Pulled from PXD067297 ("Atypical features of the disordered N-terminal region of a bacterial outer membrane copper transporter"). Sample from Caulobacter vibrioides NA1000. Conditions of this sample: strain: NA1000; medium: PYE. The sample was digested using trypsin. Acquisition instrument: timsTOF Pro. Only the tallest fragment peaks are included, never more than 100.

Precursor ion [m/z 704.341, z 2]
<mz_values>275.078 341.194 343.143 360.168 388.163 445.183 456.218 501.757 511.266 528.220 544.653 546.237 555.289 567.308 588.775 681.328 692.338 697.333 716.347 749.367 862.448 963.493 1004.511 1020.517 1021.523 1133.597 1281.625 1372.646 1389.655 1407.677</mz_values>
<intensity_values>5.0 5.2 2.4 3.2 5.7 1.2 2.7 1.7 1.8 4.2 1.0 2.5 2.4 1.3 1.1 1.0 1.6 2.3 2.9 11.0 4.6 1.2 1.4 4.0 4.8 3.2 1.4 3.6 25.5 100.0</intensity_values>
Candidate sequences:
  C[Carbamidomethyl]NIGTIGHVDHGK [0.99]
PTMs: carbamidomethylation on C1; Elemental formula: C58H94N20O19S; Calculated mass: 1406.6725 Da; Intensity explained: 80%; Bond coverage: 9 of 12; Organism: Caulobacter vibrioides; Observed mass: 1406.667 Da; Residues the ladder does not order: C1-N2, H11-K13
Fragment ions: b2 = 275.078; y3 = 341.194; a3 = 360.168; b3 = 388.163; b4 = 445.183; y4 = 456.218; y10-H2O++ = 501.757; b5-H2O = 528.220; b5 = 546.237; y5 = 555.289; y11++ = 567.308; y6 = 692.338; b7 = 716.347; y7 = 749.367; y8 = 862.448; y9 = 963.493; y10 = 1020.517; y10 isotope = 1021.523; y11 = 1133.597; prec = 1407.677